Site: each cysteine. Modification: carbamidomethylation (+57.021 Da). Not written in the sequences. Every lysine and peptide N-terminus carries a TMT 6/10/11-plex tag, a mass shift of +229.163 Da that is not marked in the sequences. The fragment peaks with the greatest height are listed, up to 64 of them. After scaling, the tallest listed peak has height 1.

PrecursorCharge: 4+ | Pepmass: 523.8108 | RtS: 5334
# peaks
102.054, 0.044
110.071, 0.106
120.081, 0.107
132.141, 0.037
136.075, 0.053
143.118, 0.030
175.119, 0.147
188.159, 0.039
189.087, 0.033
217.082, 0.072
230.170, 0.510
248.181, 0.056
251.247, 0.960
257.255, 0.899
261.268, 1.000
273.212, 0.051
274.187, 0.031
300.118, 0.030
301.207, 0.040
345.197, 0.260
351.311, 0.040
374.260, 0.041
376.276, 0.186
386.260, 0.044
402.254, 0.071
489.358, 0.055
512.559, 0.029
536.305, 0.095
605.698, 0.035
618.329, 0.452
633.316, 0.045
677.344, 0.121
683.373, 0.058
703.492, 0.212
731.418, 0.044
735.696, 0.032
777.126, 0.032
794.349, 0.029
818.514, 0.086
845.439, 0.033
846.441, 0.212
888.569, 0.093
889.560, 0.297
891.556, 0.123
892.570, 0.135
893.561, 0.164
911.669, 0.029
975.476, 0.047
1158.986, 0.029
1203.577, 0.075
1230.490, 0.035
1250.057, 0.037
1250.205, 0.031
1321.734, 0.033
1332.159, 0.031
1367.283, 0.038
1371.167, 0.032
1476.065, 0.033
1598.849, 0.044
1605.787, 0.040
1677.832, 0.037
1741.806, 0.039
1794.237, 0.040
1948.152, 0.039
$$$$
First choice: ATTDLDELDKKR - 90%
PTMs: only the fixed ones
Precursor mass error: -0.2 ppm
Matched intensity: 22%
Bond coverage: 8 of 11
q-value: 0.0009
Neutral mass: 2091.214 Da
Identified fragments: {"E immonium": 102.054, "y1": 175.119, "intact tag": 230.170, "a1": 273.212, "b1": 301.207, "a2": 374.260, "b2": 402.254, "b4": 618.329, "b5": 731.418, "b6": 846.441, "b7": 975.476, "b9": 1203.577}

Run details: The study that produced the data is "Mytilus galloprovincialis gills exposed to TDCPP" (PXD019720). Sample: Mytilus galloprovincialis. The sample: run type: fraction series; material: gills; mixed conditions: control, solvent control (acetone) and TDCPP 10 µg/L at 7 and 28 days; extract: high pH reversed-phase peptide fraction; fraction: fraction 4. Protease used: trypsin. The mass spectrometer used for acquisition was LTQ Orbitrap Elite.